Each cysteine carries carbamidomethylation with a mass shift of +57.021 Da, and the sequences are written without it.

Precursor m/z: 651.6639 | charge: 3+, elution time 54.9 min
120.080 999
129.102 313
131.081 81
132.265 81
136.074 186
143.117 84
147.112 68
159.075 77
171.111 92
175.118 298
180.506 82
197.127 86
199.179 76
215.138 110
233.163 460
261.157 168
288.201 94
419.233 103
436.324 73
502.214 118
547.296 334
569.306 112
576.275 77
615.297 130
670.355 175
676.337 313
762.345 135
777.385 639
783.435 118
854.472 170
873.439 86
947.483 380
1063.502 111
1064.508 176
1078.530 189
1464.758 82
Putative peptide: FLDEKEIMGLTEQMIR (99%)
Modified residues: none | Formula: C85H141N21O27S2 | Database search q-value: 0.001 | Precursor neutral mass: 1951.970 Da | Specificity: one end was not made by the enzyme | Order taken from the database: F1-L2, D3-I7, Q13-M14
Fragment matches:
ion	m/z
y1	175.118
y2	288.201
y4	547.296
y5	676.337
y6	777.385
y8	947.483
y9	1078.530
b2	261.157
b9	1063.502
y7-NH3	873.439
a2	233.163
GL-CO internal	143.117
GL internal	171.111
LT-H2O internal	197.127
LT internal	215.138
Imm-F	120.080

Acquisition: Proteins were digested with trypsin. MS2 spectra: HCD, acquired on Orbitrap Exploris 480.